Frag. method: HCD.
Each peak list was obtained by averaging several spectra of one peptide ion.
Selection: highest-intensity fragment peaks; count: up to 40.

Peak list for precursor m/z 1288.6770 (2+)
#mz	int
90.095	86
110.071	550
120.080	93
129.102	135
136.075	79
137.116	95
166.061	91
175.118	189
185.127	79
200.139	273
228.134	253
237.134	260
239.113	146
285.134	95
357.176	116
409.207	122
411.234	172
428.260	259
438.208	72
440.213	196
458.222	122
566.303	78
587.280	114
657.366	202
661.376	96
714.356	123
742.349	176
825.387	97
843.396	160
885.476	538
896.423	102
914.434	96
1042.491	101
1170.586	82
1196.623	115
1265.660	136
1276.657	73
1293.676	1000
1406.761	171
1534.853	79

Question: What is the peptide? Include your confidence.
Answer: NIETFHTAQKLPPVDVETQPGVR (very strong, 99%)

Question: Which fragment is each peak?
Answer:
  110.071 imm. H
  120.080 imm. F
  175.118 y1
  200.139 a2
  228.134 b2
  239.113 int HT
  285.134 int FH
  357.176 b3
  409.207 int PPVD
  411.234 y4-17
  428.260 y4
  438.208 int HTAQ
  440.213 b4-18
  458.222 b4
  587.280 b5-18
  657.366 y6
  714.356 a6
  742.349 b6
  825.387 b7-18
  843.396 b7
  885.476 y8
  896.423 b8-18
  914.434 b8
  1042.491 b9
  1170.586 b10
  1196.623 y11
  1265.660 b11-18
  1276.657 y12-17
  1293.676 y12
  1406.761 y13
  1534.853 y14

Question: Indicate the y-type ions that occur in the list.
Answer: y1, y4, y6, y8, y11, y12, y13 and y14.

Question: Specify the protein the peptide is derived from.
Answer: Histidinol dehydrogenase (hisD, P06988), residues 94 to 116.

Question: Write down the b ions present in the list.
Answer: b2, b3, b4, b6, b7, b8, b9 and b10.

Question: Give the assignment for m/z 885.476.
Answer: m/z 885.476 represents y8, namely the last 8 residues (VETQPGVR), charge 1+.